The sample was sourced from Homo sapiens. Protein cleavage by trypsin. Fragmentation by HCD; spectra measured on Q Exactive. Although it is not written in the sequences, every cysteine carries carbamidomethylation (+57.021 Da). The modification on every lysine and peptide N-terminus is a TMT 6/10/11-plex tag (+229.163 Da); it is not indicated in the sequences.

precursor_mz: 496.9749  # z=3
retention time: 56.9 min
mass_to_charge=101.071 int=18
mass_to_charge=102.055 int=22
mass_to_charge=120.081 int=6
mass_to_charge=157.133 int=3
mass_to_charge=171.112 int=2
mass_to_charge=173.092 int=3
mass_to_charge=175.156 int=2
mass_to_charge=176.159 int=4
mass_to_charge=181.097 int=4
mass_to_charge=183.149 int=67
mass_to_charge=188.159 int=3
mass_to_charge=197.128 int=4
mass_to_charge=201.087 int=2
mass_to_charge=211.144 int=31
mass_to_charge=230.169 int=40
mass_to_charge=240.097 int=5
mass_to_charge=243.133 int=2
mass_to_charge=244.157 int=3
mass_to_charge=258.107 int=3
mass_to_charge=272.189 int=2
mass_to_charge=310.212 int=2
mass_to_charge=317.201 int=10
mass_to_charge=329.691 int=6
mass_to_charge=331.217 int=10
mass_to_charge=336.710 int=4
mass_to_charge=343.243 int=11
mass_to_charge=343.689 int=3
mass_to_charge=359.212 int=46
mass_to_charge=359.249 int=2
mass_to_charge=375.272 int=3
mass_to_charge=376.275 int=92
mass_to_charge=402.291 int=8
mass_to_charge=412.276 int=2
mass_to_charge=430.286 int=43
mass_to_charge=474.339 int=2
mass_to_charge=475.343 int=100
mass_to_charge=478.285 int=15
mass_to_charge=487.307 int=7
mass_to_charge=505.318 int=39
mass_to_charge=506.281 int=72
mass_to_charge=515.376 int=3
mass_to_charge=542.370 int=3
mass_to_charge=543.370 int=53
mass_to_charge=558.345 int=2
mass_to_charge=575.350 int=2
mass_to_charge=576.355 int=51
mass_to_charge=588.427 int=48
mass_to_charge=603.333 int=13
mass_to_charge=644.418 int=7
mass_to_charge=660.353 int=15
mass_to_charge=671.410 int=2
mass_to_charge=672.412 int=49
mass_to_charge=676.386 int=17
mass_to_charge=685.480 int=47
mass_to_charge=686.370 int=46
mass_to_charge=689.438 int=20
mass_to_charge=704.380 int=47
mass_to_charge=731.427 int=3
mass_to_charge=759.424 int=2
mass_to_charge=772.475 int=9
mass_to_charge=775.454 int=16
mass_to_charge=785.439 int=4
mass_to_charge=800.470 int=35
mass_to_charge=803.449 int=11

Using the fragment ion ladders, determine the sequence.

A neutral mass of 1487.903 Da follows from the precursor at m/z 496.9749 with charge 3+.

Reading the y ions from the C-terminus, with water plus a proton (19.018) as the start:
y1 376.275: +357.257 = K(+229.16)
y2 505.318: +129.043 = E
y3 576.355: +71.037 = A
y4 689.438: +113.083 = L/I
Remaining mass between the last y ion and MH+: 799.47 = a gap, left open

With a proton (1.007) as the starting point, the b ladder from the N-terminus reads:
b1 317.201: +316.194 = S with the terminal +229.16
b2 430.286: +113.085 = L/I
b3 543.370: +113.084 = L/I
b4 672.412: +129.042 = E
b5 800.470: +128.058 = Q

We match the spectrum to SILEQLAEK, calculated mass 1487.896 Da. Telling L from I takes more than these masses.

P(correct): 99%
Ions assigned:
ion	m/z
y1	376.275
b3	543.370
y3	576.355
b4	672.412
b2	430.286
whole tag	230.169
y2	505.318
b5	800.470
immonium E	102.055
y4	689.438
immonium Q	101.071
b1	317.201
a5	772.475
a2	402.291
a4	644.418
y2-18	487.307
y4-17(2+)	336.710
y2-18(2+)	244.157
a3	515.376
y3-18	558.345
b2-18	412.276
y1-17	359.249